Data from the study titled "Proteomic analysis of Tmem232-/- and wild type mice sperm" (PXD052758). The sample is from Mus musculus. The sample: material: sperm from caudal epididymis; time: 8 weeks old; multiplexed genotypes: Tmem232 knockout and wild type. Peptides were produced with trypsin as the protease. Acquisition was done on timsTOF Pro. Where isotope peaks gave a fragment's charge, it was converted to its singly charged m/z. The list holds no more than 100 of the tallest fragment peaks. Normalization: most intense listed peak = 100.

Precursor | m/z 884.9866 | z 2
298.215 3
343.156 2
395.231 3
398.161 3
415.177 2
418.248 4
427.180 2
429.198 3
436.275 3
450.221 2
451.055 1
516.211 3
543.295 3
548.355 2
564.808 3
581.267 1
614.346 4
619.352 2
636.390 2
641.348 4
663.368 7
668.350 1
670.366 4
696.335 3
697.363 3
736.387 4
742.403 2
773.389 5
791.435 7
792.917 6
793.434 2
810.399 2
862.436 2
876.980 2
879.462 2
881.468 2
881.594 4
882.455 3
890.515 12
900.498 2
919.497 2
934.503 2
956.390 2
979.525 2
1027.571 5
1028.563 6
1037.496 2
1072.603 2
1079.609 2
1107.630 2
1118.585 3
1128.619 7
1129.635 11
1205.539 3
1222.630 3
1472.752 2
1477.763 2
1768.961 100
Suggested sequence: AILDEVTHVQDLFLR (0.99)
Modifications: none | Elemental formula: C80H129N21O24 | Calculated mass: 1767.9519 Da | Error: +3.8 ppm | Explained intensity: 62% | Bonds covered: 8 of 14 | Precursor neutral mass: 1767.959 Da | Order not shown by the fragments: A1-I2, D4-E5, Q10-D11, L12-R15
Ions assigned: 548.355 (y4), 791.435 (y6 +QD), 890.515 (y7 +V), 1027.571 (y8 +H), 1128.619 (y9 +T), 564.808 (y9 2+), 614.346 (y10 2+ +V), 736.387 (y12 2+ +DE), 792.917 (y13 2+ +L), 298.215 (b3 +AIL), 641.348 (b6 +DEV), 742.403 (b7 +T), 879.462 (b8 +H), 418.248 (y3-NH3), 670.366 (y11-NH3 2+), 395.231 (b4-H2O), 1768.961 (prec)